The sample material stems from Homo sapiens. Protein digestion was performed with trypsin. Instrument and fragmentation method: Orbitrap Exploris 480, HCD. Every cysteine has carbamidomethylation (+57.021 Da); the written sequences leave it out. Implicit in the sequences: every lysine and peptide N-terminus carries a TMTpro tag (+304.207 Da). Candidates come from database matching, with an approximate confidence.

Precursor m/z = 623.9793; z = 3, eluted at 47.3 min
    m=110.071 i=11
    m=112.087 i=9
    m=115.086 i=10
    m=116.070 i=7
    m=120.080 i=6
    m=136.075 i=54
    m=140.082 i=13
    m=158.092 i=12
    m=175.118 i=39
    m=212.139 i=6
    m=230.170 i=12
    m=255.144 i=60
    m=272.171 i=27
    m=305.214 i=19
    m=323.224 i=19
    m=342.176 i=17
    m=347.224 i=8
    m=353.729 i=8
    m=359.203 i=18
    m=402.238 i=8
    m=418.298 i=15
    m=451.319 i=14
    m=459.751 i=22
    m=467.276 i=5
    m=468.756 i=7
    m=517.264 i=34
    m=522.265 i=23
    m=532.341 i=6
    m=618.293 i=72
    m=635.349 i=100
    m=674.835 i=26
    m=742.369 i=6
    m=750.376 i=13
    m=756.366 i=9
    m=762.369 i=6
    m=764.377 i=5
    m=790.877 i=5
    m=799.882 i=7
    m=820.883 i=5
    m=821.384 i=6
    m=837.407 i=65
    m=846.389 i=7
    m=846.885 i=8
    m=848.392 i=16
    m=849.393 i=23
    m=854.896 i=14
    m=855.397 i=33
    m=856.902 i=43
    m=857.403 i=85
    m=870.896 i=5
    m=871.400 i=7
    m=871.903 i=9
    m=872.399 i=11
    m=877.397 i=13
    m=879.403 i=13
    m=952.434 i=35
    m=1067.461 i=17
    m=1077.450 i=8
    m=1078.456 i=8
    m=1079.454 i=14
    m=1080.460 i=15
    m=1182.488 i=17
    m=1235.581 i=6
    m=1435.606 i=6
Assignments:
112.087 → Imm-R-NH3
136.075 → Imm-Y
158.092 → y1-NH3+
175.118 → y1+
255.144 → y2-NH3+
272.171 → y2+
305.214 → intact tag
342.176 → y3-NH3+
359.203 → y3+
402.238 → b4++
418.298 → b1+
459.751 → b5++
517.264 → b6++
522.265 → y4+
532.341 → b2+
618.293 → b8++
635.349 → y5+
674.835 → b9++
750.376 → y6+
756.366 → b10++
790.877 → b11-H2O++
799.882 → b11++
837.407 → y7+
952.434 → y8+
1067.461 → y9+
1182.488 → y10+
1235.581 → b8+
1435.606 → y12-NH3+
Candidates:
#1 LNRDDDSDLYSPR [confident]
Chemical formula: C72[13C]7H125N21[15N]2O29
Calculated monoisotopic mass: 1868.9189 Da
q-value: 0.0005
Order not shown by the fragments: none